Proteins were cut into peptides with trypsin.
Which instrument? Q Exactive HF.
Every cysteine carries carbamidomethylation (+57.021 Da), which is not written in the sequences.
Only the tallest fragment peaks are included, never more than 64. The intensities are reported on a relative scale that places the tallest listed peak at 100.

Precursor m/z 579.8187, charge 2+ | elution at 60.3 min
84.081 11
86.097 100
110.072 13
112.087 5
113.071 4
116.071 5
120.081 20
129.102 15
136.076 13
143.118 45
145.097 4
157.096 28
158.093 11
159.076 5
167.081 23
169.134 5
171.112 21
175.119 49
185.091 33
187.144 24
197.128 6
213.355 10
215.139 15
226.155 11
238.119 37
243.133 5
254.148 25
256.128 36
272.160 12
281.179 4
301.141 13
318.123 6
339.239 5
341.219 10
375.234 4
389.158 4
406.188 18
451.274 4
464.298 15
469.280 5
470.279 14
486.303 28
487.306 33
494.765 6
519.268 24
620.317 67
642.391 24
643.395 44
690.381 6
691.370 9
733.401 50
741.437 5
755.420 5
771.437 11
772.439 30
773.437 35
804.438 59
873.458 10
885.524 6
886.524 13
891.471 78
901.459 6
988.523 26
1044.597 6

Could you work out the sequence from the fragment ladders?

In neutral form, the 2+ precursor at m/z 579.8187 has a mass of 1157.623 Da.

y ions, from the C-terminus, starting at water plus a proton (19.018):
y1 175.119: +156.101 = R
y3 406.188: +231.069 = possibly A + C(+57.02)
y4 519.268: +113.080 = L/I
y5 620.317: +101.049 = T
y6 733.401: +113.084 = L/I
y7 804.438: +71.037 = A
y8 891.471: +87.033 = S
y9 988.523: +97.052 = P
Subtracting the last y ion from MH+: 170.11 = possibly A + V, or G + L/I

Putting the steps together: <gap 170.11>PSALTL<gap 231.069>R. This is not a full sequence. Each L may be isoleucine.

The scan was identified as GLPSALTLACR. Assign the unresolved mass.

The gap of 170.11 is GL, calculated 170.106.
The gap of 231.069 is AC(+57.02), calculated 231.068.
The peptide's calculated mass is 1157.623 Da.

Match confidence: 99%
Fragment annotation:
86.10  imm L/I
112.09  imm R-NH3
143.12  a2
157.10  PS-CO internal
158.09  y1-NH3
159.08  SA internal
167.08  PS-H2O internal
171.11  b2
175.12  y1
185.09  PS internal
187.14  LT-CO internal
197.13  LT-H2O internal
215.14  LT internal
238.12  PSA-H2O internal
254.15  SAL-H2O internal
256.13  PSA internal
272.16  SAL internal
318.12  y2-NH3
389.16  y3-NH3
406.19  y3
494.77  y9²⁺
519.27  y4
620.32  y5
733.40  y6
804.44  y7
873.46  y8-H2O
891.47  y8
988.52  y9